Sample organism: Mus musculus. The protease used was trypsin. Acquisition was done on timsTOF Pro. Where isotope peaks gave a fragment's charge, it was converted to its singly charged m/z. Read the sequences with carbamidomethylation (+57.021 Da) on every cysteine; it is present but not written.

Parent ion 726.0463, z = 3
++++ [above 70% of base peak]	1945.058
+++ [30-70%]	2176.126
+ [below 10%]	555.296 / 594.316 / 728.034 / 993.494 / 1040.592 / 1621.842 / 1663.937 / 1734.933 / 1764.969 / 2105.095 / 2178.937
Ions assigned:
  555.30 b5
  594.32 y4
  1621.84 y13
  1734.93 y14
  1945.06 y16
  2105.10 y17
  2176.13 parent
ID: ACPLLANDNILHHLPK[hydroxyisobutyryl]TY - possible
Observed mass: 2175.117 Da